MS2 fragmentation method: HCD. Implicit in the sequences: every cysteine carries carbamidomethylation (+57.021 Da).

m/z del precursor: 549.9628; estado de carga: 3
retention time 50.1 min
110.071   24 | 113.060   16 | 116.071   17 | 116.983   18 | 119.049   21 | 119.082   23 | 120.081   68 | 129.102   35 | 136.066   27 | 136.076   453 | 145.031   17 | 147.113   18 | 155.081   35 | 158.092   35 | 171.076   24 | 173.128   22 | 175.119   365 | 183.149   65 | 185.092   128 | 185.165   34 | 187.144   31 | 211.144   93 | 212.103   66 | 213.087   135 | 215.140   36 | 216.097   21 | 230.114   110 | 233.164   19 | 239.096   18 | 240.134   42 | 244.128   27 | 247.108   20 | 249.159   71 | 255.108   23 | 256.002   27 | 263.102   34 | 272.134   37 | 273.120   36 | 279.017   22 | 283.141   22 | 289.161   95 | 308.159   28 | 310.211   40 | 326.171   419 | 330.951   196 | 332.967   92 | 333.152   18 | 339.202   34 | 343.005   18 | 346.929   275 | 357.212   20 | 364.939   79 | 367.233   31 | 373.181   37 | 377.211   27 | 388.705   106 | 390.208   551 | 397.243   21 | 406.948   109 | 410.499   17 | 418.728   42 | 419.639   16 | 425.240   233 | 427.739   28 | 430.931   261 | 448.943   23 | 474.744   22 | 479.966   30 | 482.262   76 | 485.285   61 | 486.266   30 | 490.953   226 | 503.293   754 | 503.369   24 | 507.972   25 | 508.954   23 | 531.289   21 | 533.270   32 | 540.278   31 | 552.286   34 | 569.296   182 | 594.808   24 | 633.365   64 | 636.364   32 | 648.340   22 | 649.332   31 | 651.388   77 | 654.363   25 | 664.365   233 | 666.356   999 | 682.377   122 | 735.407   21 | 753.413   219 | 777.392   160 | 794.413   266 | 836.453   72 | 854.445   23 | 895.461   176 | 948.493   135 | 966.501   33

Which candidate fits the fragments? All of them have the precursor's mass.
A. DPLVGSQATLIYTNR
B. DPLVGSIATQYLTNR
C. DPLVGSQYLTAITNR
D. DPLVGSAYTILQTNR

Chosen: B (DPLVGSIATQYLTNR). Count the b and y ions that match: 9 for A, 15 for B, 9 for C and 8 for D.

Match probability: 99%
Peak labels: imm Y (136.076), y1-NH3 (158.092), y1 (175.119), int(PL-CO) (183.149), a2 (185.092), int(LT-CO) (187.144), int(PL) (211.144), int(TQ-H2O) (212.103), b2 (213.087), int(LT) (215.140), int(TN) (216.097), int(TQ) (230.114), int(VGS) (244.128), y2-NH3 (272.134), y2 (289.161), b3-H2O (308.159), int(PLV) (310.211), b3 (326.171), int(LVGS) (357.212), int(PLVG) (367.233), y3-NH3 (373.181), y6-H2O++ (388.705), y3 (390.208), a4 (397.243), b4 (425.240), y8-H2O++ (474.744), b5 (482.262), y4-H2O (485.285), y4-NH3 (486.266), y4 (503.293), y9-H2O++ (531.289), b6 (569.296), y5-H2O (648.340), y5-NH3 (649.332), b7-H2O (664.365), y5 (666.356), b7 (682.377), b8-H2O (735.407), b8 (753.413), y6-NH3 (777.392), y6 (794.413), b9-H2O (836.453), y7 (895.461), y8-H2O (948.493), y8 (966.501)